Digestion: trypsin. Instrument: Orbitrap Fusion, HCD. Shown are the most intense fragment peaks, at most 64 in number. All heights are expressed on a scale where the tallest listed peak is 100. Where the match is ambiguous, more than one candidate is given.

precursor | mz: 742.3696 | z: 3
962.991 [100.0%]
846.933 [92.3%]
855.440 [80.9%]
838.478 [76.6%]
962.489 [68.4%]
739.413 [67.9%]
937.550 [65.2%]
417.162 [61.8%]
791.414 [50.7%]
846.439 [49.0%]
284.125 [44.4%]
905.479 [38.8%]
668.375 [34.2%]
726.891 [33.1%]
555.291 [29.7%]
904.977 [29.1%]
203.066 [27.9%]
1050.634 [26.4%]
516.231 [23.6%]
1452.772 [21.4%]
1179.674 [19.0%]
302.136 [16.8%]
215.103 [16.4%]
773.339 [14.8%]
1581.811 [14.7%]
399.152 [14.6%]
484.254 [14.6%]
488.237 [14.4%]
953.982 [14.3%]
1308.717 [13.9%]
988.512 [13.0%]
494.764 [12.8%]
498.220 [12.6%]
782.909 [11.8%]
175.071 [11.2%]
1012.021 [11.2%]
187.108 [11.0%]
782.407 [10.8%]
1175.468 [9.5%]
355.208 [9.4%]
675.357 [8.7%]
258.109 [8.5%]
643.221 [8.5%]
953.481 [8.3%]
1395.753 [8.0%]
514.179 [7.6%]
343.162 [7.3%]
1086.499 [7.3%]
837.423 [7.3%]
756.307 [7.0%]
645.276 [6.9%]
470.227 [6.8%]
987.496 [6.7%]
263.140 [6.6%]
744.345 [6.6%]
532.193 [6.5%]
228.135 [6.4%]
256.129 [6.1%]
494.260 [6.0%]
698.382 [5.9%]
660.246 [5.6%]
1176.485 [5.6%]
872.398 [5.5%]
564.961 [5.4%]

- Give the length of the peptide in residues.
  Residues: 21.

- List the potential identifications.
  DSVDVQEGSEEIVVALAEHAK - very high

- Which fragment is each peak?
  a2: 175.071
internal-SV: 187.108
b2: 203.066
internal-VD: 215.103
internal-VQ: 228.135
internal-QE: 258.109
b3-H2O: 284.125
b3: 302.136
internal-DVQ: 343.162
y3: 355.208
b4-H2O: 399.152
b4: 417.162
y4: 484.254
a5: 488.237
b5-H2O: 498.220
b5: 516.231
y5: 555.291
y6: 668.375
y13++: 698.382
y14++: 726.891
y7: 739.413
b7-NH3: 756.307
b7: 773.339
y15-H2O++: 782.407
y15-H2O++ 13C: 782.909
y15++: 791.414
y8: 838.478
y16-H2O++: 846.439
y16-NH3++: 846.933
y16++: 855.440
y17++: 904.977
y17++ 13C: 905.479
y9: 937.550
y18-H2O++: 953.481
y18-NH3++: 953.982
y18++: 962.489
y18++ 13C: 962.991
y19++: 1012.021
y10: 1050.634
b11: 1175.468
y11: 1179.674
y12: 1308.717
y13: 1395.753
y14: 1452.772
y15: 1581.811

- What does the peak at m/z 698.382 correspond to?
  m/z 698.382 is assigned as y13++, that is, the last 13 residues (SEEIVVALAEHAK), charge 2+.

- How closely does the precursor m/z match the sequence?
  Taking 742.3693 as the calculated m/z, the error equals +0.5 ppm.

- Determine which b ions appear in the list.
  b2, b3, b4, b5, b7 and b11.

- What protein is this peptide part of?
  PTS-dependent dihydroxyacetone kinase, ADP-binding subunit DhaL (dhaL, A0A0D8FQG5), residues 141 to 161.